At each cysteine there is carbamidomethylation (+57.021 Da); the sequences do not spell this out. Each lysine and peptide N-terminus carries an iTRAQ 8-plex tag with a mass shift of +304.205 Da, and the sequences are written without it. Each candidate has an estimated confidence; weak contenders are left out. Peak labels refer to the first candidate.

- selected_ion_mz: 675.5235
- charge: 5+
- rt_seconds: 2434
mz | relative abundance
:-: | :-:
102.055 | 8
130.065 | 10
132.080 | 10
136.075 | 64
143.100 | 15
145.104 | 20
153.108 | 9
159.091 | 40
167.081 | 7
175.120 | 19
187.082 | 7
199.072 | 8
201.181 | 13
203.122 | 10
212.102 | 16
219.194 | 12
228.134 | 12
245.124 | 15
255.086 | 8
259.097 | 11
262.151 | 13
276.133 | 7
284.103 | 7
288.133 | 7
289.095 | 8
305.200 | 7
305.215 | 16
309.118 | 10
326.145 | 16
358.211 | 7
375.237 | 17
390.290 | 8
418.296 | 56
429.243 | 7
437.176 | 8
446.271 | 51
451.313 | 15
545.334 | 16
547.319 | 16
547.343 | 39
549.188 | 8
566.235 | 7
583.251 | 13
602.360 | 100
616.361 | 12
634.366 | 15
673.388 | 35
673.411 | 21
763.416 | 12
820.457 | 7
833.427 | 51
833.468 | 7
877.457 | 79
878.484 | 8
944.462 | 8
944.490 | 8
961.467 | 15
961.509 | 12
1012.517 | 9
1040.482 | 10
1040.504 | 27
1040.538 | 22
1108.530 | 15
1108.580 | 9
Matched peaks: 175.120 y1 | 262.151 y2 | 375.237 y3 | 446.271 y4 | 545.334 y5 | 602.360 y6 | 673.388 y7 | 833.427 y8 | 418.296 b1 | 547.343 b2 | 634.366 b3 | 763.416 b4 | 877.457 b6 | 1040.504 b7 | 245.124 y2-17 | 358.211 y3-17 | 429.243 y4-17 | 944.462 y9-17 | 616.361 b3-18 | 1012.517 a7 | 212.102 NP internal | 228.134 AGV internal | 276.133 FQ internal | 288.133 TW internal | 289.095 QC internal | 326.145 NPN internal | 102.055 Imm-E | 136.075 Imm-Y | 159.091 Imm-W
Leading candidate: IESEGGYIETWNPNNQEFQCAGVALSR [0.99]
Modified residues: only the fixed ones
Formula: C139[13C]7H221N40[15N]O49S
Explained intensity: 66%
Backbone bonds with an ion: 14 of 26
Precursor neutral mass: 3372.581 Da
Residues whose order the peaks leave open: I8-Q19

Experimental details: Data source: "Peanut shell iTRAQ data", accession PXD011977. Sample species: Arachis hypogaea. Experimental condition: run type: fraction series; material: shell; extract: high-pH reversed-phase peptide fraction; itraq channels: mixed treatment conditions. Digestion protease: trypsin. Source instrument: TripleTOF 5600.